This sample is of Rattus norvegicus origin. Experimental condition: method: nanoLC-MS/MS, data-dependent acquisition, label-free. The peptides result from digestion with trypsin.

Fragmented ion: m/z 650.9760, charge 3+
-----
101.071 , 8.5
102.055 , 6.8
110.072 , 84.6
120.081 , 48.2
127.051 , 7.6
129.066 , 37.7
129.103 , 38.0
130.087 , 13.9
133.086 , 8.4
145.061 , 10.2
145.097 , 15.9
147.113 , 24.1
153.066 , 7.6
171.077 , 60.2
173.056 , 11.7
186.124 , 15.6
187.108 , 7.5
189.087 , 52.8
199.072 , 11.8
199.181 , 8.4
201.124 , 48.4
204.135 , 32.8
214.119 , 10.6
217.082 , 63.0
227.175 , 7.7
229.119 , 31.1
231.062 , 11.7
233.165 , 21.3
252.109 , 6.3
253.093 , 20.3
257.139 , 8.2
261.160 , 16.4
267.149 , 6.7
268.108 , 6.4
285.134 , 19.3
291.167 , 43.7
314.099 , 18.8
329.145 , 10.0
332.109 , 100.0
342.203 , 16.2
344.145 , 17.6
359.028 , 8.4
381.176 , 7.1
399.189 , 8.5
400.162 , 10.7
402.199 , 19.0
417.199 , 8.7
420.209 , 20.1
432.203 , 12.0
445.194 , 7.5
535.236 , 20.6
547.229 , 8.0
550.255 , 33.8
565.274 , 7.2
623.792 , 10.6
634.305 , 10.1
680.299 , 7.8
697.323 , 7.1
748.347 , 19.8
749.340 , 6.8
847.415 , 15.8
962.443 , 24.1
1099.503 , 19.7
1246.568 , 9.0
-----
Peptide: TDDIIFFHN[+0.9840]VNVDESGK
Probability correct: 99%
Not ruled out: none
Modified residues: deamidation on N9
Elemental formula: C86H127N21O31
Theoretical neutral mass: 1949.9007 Da
Mass error: +2.8 ppm
Bond coverage: 15 of 16
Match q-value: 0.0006
Protein: Odorant binding protein I f (Obp1f, Q9QYU9)
Location: 110-126
Protein's organism: Rattus norvegicus
Order not fixed by the main ion series: T1-D2
Peak annotations: b3 = 332.11, immonium H = 110.07, b2 = 217.08, a2 = 189.09, int(DI-CO) = 201.12, immonium F = 120.08, y3 = 291.17, y1-H2O = 129.10, y10^2+ = 550.26, y2 = 204.14, int(DI) = 229.12, y1 = 147.11, y9 = 962.44, int(IF-CO) = 233.17, y5 = 535.24, int(HN[+0.9840]) = 253.09, y4 = 420.21, y7 = 748.35, y10 = 1099.50, int(FH) = 285.13, y4-H2O = 402.20, b3-H2O = 314.10, int(DDI) = 344.15, int(IF) = 261.16, int(DII) = 342.20, y8 = 847.42, y2-H2O = 186.12, y1-NH3 = 130.09, int(FFH) = 432.20, b2-H2O = 199.07, int(DD) = 231.06, int(FHN[+0.9840]) = 400.16, int(VN) = 214.12, y11^2+ = 623.79, int(SG) = 145.06, y6 = 634.31, int(N[+0.9840]VN) = 329.15, y11 = 1246.57, a4 = 417.20, int(II-CO) = 199.18, int(FH-CO) = 257.14, int(FFHN[+0.9840]) = 547.23, int(II) = 227.18, int(SG-H2O) = 127.05, b4 = 445.19, y2-NH3 = 187.11, y12^2+ = 697.32, immonium E = 102.06